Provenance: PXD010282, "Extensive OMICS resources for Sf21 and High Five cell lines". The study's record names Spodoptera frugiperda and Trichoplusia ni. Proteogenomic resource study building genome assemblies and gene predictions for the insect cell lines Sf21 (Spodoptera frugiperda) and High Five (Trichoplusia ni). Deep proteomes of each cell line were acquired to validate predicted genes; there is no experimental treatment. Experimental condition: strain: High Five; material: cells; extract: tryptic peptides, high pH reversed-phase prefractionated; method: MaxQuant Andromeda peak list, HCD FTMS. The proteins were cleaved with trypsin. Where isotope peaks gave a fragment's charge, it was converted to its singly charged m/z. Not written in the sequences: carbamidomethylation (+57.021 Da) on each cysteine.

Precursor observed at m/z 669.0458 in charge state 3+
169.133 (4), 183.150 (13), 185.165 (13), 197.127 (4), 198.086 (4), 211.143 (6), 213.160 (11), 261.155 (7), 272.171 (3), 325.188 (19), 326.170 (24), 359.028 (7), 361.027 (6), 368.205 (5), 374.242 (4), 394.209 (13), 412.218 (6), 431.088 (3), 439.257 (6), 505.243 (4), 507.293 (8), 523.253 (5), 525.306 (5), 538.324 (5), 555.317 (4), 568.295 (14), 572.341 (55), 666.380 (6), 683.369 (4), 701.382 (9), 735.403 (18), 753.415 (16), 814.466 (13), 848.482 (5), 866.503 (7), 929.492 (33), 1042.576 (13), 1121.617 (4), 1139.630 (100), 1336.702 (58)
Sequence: IVEPVQSIPLDLEPTLNK
How sure: 99%
Modified residues: none | Molecular formula: C91H153N21O29 | Explained intensity: 79% | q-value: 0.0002 | Source protein: Titin homolog (LOC113500926, A0A7E5WB68) | Residues: 807-824 | Protein's organism: Trichoplusia ni | Residues the ladder does not order: I1-V2, E3-P4, P14-T15, N17-K18
Annotated peaks:
* 261.155 = y2+
* 374.242 = y3+
* 572.341 = y5+
* 701.382 = y6+
* 814.466 = y7+
* 929.492 = y8+
* 1042.576 = y9+
* 1139.630 = y10+
* 213.160 = b2+
* 439.257 = b4+
* 538.324 = b5+
* 666.380 = b6+
* 753.415 = b7+
* 866.503 = b8+
* 555.317 = y5-NH3+
* 683.369 = y6-H2O+
* 1121.617 = y10-H2O+
* 735.403 = b7-H2O+
* 848.482 = b8-H2O+
* 185.165 = a2+
* 169.133 = int. PV-CO
* 183.150 = int. IP-CO
* 197.127 = int. PV
* 211.143 = int. IP
* 325.188 = int. PVQ
* 326.170 = int. VEP
* 412.218 = int. PVQS
* 525.306 = int. PVQSI
* 568.295 = int. PLDLE